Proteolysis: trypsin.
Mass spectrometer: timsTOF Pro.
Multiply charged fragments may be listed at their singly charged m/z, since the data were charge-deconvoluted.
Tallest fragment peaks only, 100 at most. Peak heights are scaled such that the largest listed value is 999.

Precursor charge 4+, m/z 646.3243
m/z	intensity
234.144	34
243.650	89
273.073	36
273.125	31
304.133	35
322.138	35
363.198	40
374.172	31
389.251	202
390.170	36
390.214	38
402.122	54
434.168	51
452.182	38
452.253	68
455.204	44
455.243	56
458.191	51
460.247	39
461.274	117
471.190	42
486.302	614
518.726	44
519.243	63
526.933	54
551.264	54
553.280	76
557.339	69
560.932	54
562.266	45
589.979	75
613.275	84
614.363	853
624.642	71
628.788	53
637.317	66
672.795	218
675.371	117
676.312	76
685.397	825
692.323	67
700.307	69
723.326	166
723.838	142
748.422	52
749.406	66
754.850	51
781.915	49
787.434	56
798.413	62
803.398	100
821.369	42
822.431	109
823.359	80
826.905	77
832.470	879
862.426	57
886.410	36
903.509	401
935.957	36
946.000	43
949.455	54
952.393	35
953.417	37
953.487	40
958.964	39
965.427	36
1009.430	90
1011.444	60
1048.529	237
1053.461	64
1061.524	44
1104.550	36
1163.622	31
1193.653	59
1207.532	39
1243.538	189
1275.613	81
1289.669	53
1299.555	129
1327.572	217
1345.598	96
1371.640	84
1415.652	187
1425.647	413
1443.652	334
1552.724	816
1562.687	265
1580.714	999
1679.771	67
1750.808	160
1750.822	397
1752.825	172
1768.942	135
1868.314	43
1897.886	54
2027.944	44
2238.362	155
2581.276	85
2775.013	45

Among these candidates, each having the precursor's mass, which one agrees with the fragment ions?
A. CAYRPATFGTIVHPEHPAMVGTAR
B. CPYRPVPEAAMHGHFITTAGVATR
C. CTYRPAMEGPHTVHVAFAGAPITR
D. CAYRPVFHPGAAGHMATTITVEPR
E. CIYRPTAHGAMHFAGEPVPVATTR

Answer: C, CTYRPAMEGPHTVHVAFAGAPITR. Matches among the b and y ions: 1 for A, 2 for B, 23 for C, 1 for D and 1 for E.

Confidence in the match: 0.99
Explained peaks: b14 at 1580.714 | y8 at 832.470 | y6 at 614.363 | y7 at 685.397 | a14 at 1552.724 | y4 at 486.302 | b13-H2O at 1425.647 | y9 at 903.509 | b16 at 1750.822 | b13 at 1443.652 | b14-H2O at 1562.687 | b12++ at 672.795 | b12-NH3 at 1327.572 | y3 at 389.251 | b11 at 1243.538 | a13 at 1415.652 | b23+++ at 803.398 | b9 at 1009.430 | b11-H2O++ at 613.275 | b7 at 823.359 | y5 at 557.339 | y9++ at 452.253 | b6 at 692.323 | b15 at 1679.771 | y15++ at 787.434 | HVAF internal at 455.243 | b17++ at 949.455 | b17 at 1897.886 | y18++ at 946.000 | b8 at 952.393